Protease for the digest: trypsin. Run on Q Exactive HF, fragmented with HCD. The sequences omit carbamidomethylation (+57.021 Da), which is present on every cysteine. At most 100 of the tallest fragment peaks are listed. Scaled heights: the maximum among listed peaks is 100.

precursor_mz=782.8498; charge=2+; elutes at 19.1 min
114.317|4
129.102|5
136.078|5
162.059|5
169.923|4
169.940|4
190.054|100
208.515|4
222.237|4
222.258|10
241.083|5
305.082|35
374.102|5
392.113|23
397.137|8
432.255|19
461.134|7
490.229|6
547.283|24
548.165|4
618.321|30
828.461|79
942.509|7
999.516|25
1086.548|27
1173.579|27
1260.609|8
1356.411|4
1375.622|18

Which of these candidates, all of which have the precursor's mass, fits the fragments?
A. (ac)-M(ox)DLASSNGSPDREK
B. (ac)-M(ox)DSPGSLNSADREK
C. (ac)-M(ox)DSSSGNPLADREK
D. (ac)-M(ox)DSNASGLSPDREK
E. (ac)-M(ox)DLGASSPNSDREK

C, (ac)-M(ox)DSSSGNPLADREK. Matches among the b and y ions: 6 for A, 9 for B, 13 for C, 8 for D and 6 for E.

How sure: 99%
Fragment ions:
- y1-H2O, 129.102
- a1, 162.059
- b1, 190.054
- b2-CH4SO, 241.083
- b2, 305.082
- b3-H2O, 374.102
- b3, 392.113
- y3, 432.255
- b4-H2O, 461.134
- y4, 547.283
- b5-H2O, 548.165
- y5, 618.321
- y7, 828.461
- y8, 942.509
- y9, 999.516
- y10, 1086.548
- y11, 1173.579
- y12, 1260.609
- y13, 1375.622